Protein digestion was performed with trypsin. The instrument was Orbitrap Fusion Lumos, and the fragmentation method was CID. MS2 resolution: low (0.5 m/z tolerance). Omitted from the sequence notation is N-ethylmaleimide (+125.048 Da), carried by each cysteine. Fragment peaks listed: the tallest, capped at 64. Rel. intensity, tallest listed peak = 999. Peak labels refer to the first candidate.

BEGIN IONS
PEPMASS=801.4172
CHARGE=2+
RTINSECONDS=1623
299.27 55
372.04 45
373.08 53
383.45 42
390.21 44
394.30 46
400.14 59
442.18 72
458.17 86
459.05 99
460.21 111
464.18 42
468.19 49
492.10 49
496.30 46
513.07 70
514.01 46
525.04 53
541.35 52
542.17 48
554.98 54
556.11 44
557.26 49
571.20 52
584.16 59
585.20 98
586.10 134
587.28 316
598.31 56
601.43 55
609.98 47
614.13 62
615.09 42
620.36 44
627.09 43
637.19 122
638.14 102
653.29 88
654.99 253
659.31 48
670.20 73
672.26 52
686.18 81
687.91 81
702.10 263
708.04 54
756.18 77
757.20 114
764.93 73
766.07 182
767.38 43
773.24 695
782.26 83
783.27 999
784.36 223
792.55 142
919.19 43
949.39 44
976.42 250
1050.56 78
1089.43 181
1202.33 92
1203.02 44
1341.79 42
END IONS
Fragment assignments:
| m/z | ion |
|---|---|
| 653.29 | y5 |
| 782.26 | y6 +E |
| 460.21 | y7++ +H |
| 976.42 | y8 +G |
| 1089.43 | y9 +L |
| 400.14 | b4 |
| 949.39 | b9 |
| 1050.56 | b10 +T |
| 496.30 | b5-NH3 |
| 598.31 | a6 |
| 792.55 | parent-H2O++ |
Assignment: SVNVLLGHETYQNK [very high]
Molecular formula: C70H112N20O23; Theoretical neutral mass: 1600.8209 Da; Mass error: -0.7 ppm; Share of listed intensity explained: 16%; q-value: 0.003